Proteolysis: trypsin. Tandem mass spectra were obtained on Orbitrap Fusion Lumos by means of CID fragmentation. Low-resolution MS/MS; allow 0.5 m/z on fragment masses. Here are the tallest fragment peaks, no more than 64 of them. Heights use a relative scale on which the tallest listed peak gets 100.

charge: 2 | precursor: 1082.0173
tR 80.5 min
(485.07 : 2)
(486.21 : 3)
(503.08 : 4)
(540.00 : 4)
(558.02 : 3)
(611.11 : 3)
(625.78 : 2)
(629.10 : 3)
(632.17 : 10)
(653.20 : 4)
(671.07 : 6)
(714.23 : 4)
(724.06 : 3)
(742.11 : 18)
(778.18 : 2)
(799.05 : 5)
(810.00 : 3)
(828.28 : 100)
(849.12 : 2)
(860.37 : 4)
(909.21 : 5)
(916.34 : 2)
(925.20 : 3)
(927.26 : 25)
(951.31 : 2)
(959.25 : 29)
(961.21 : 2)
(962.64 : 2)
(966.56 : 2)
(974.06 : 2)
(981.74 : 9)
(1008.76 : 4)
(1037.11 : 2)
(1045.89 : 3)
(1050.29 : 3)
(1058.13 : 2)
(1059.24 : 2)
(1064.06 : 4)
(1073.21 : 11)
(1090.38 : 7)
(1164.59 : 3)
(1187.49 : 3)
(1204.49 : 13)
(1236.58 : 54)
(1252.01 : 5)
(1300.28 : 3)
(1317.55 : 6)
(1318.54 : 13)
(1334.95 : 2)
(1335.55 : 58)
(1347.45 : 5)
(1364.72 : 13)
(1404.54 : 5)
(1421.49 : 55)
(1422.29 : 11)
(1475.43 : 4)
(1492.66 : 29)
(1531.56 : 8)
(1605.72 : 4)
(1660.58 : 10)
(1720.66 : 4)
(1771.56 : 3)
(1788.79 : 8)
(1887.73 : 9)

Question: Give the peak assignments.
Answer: y4-H2O (485.07); y4-NH3 (486.21); y4 (503.08); b5-H2O (540.00); b5 (558.02); y5 (632.17); b6-H2O (653.20); b6 (671.07); b7-H2O (724.06); b7 (742.11); b8 (799.05); y7 (828.28); b9-H2O (909.21); b9 (927.26); y8 (959.25); y17(2+) (981.74); b10 (1090.38); b11-NH3 (1187.49); b11 (1204.49); y10 (1236.58); b12-H2O (1317.55); b12-NH3 (1318.54); b12 (1335.55); y11-NH3 (1347.45); y11 (1364.72); y12 (1421.49); y13 (1492.66); b14 (1531.56); y14 (1605.72); b15 (1660.58); y15 (1720.66); b16-NH3 (1771.56); b16 (1788.79); b17 (1887.73)

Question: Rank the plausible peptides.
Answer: AEIEDLAGQYNMPVEQVEK
Match probability: 99%

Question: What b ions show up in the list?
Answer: b5, b6, b7, b8, b9, b10, b11, b12, b14, b15, b16 and b17.

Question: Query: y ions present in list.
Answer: y4, y5, y7, y8, y10, y11, y12, y13, y14, y15 and y17.

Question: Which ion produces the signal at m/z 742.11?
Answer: m/z 742.11 corresponds to b7, i.e. the first 7 residues (AEIEDLA), charge 1+.

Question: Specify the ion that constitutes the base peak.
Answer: At m/z 828.28 the ion is y7, which denotes the last 7 residues (PVEQVEK), charge 1+.